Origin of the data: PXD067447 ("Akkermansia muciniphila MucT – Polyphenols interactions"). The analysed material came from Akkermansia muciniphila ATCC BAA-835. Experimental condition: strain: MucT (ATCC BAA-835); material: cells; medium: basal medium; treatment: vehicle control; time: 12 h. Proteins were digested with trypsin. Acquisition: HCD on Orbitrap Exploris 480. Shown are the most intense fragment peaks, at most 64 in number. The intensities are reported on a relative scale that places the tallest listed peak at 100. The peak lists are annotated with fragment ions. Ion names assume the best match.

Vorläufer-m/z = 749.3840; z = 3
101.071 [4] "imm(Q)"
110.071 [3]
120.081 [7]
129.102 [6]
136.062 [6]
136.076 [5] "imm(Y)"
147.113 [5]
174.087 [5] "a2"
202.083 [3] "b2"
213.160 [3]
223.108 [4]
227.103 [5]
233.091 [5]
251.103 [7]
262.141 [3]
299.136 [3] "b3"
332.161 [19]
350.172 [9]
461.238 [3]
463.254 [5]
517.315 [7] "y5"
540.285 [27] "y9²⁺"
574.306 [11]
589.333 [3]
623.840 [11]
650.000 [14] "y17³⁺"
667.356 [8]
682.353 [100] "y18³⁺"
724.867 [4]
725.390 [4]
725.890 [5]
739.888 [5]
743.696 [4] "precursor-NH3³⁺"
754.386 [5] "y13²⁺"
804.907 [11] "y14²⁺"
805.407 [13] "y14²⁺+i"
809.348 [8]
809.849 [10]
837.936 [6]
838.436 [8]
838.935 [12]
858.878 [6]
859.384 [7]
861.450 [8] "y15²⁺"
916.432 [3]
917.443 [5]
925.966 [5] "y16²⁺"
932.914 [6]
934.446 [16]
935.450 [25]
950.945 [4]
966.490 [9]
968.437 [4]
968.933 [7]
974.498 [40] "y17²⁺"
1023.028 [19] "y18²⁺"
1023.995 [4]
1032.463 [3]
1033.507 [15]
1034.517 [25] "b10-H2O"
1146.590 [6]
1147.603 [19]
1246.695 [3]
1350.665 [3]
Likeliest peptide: NSPPEITGQKDYRQDAGTLR
Match confidence: good
Close rivals: -
Formula: C94H152N30O34; Monoisotopic mass: 2245.1087 Da; Matched intensity: 47%; Bond coverage: 8 of 19; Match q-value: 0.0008; Source protein: Alkyl sulfatase and related hydrolase-like protein (Amuc_2022, B2UP61); Protein positions: 296-315; Protein's organism: Akkermansia muciniphila; Order taken from the database: N1-S2, G8-D11, Y12-D15, A16-R20